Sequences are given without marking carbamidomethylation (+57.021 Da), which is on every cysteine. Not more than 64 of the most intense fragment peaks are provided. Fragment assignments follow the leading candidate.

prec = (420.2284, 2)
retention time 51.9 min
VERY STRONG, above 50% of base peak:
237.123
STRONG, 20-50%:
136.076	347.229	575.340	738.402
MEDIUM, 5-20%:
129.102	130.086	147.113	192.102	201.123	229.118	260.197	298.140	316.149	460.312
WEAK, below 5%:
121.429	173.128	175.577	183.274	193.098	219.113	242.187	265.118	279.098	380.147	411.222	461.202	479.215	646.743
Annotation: 147.113: y1; 260.197: y2; 347.229: y3; 460.312: y4; 575.340: y5; 738.402: y6; 265.118: b2; 380.147: b3; 129.102: y1-18; 130.086: y1-17; 242.187: y2-18; 237.123: a2; 411.222: precursor-18(2+); 173.128: IS-28 internal; 201.123: IS internal; 229.118: DI internal; 279.098: YD internal; 298.140: DIS-18 internal; 316.149: DIS internal; 479.215: YDIS internal; 136.076: Y immonium
Leading candidate: TYDISLK (0.99)
Precursor mass error: -1.7 ppm; Organism: Trichoplusia ni

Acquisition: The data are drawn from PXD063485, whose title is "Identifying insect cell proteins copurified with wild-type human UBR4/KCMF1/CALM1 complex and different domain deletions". Taxonomy: Trichoplusia ni. Sample conditions: strain: High Five cells; material: purified recombinant human UBR4/KCMF1/CALM1 complex with copurified insect proteins; extract: HisTrap affinity and size-exclusion purification. Digestion enzyme: trypsin. Mass spectrometer Orbitrap Exploris 480, fragmentation HCD.